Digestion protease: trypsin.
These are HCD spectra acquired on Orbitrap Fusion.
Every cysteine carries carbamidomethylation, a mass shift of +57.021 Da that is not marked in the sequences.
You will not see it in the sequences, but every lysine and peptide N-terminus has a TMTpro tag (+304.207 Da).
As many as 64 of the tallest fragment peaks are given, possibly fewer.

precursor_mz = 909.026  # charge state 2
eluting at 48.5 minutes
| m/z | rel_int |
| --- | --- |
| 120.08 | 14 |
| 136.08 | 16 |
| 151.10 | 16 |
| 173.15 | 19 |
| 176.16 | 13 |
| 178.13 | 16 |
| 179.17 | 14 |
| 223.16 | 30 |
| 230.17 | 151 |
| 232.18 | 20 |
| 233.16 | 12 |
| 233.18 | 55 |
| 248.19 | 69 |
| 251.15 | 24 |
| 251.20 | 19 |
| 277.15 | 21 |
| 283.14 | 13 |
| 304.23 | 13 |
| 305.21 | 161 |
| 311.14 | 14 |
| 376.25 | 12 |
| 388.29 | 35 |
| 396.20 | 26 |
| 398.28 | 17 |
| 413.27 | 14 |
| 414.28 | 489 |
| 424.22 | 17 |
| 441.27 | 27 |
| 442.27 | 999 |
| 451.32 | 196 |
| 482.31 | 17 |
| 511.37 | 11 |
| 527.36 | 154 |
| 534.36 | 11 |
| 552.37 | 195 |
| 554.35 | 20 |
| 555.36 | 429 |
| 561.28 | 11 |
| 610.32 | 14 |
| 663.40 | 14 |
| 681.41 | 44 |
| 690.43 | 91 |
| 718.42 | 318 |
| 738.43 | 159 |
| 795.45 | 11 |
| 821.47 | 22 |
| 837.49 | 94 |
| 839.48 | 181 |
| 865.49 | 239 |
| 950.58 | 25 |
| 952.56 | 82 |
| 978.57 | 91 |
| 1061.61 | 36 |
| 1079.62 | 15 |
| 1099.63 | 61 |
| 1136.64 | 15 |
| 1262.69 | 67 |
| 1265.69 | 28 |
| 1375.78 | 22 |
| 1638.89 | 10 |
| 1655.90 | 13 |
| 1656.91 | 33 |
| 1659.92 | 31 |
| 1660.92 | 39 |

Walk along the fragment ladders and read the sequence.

At charge 2+, a precursor m/z of 909.026 gives a neutral mass of 1816.037 Da.

We read the y series from the C-terminus, starting from water plus a proton (19.018):
y1 451.32: +432.30 = K(+304.21)
y2 552.37: +101.05 = T
y3 681.41: +129.04 = E
y4 738.43: +57.02 = G
y5 839.48: +101.05 = T
y6 952.56: +113.08 = L/I
y7 1099.63: +147.07 = F
y8 1262.69: +163.06 = Y
y9 1375.78: +113.09 = L/I
MH+ minus the last y ion: 441.26 = H with the terminal +304.21

b series, reading in from the N-terminus, initial value a proton (1.007):
b1 442.27: +441.26 = H with the terminal +304.21
b2 555.36: +113.09 = L/I
b3 718.42: +163.06 = Y
b4 865.49: +147.07 = F
b5 978.57: +113.08 = L/I
b6 1079.62: +101.05 = T
b7 1136.64: +57.02 = G
b8 1265.69: +129.05 = E
MH+ minus water minus the last b ion: 533.34 = a gap, perhaps K(+304.21) + T

The matched sequence, HIYFITGETK, has a theoretical mass of 1816.038 Da. Telling L from I takes more than these masses.

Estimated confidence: secure
Annotated peaks:
* 451.32 = y1+
* 552.37 = y2+
* 681.41 = y3+
* 738.43 = y4+
* 839.48 = y5+
* 952.56 = y6+
* 1099.63 = y7+
* 1262.69 = y8+
* 1375.78 = y9+
* 442.27 = b1+
* 555.36 = b2+
* 718.42 = b3+
* 865.49 = b4+
* 978.57 = b5+
* 1079.62 = b6+
* 1136.64 = b7+
* 1265.69 = b8+
* 534.36 = y2-H2O+
* 663.40 = y3-H2O+
* 821.47 = y5-H2O+
* 1061.61 = b6-H2O+
* 414.28 = a1+
* 527.36 = a2+
* 690.43 = a3+
* 837.49 = a4+
* 950.58 = a5+
* 277.15 = internal IY
* 283.14 = internal YF-CO
* 311.14 = internal YF
* 424.22 = internal IYF
* 120.08 = imm. F
* 136.08 = imm. Y
* 305.21 = tag ion